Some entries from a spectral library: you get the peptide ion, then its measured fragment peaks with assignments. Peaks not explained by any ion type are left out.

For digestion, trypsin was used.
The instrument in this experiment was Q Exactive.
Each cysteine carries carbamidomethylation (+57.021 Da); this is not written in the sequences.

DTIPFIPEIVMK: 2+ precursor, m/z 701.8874
120.081 [427] immonium F
129.103 [154] y(1)-18
130.086 [77] y(1)-17
147.113 [144] y(1)
189.087 [43] a(2)
199.071 [129] b(2)-18
211.144 [47] int. IP
217.082 [122] b(2)
217.134 [207] int. PF-28
227.102 [107] int. PE
243.134 [36] int. EI
245.129 [507] int. PF
278.154 [31] y(2)
312.155 [77] b(3)-18
340.186 [269] int. IPE
358.212 [169] int. IPF
377.221 [105] y(3)
439.255 [178] int. PEIV
490.306 [38] y(4)
570.298 [49] int. PEIVM
584.310 [61] int. PFIPE
697.391 [70] int. PFIPEI
716.400 [999] y(6)
829.487 [273] y(7)
976.553 [100] y(8)
1073.610 [343] y(9)
Conf.: confident

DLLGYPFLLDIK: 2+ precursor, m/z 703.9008
120.081 [242] immonium F
129.102 [164] y(1)-18
130.086 [40] y(1)-17
136.076 [381] immonium Y
147.113 [147] y(1)
171.113 [31] int. LG
201.123 [999] a(2)
217.134 [131] int. PF-28
229.118 [589] b(2)
245.129 [205] int. PF
260.197 [179] y(2)
324.192 [28] b(3)-18
342.204 [139] b(3)
358.213 [274] int. PFL
375.224 [84] y(3)
399.225 [128] b(4)
471.298 [67] int. PFLL
488.309 [145] y(4)
586.323 [608] int. PFLLD
601.394 [212] y(5)
699.407 [46] int. PFLLDI
748.459 [59] y(6)
845.515 [997] y(7)
1008.580 [47] y(8)
1065.600 [569] y(9)
1178.686 [85] y(10)
Conf.: confident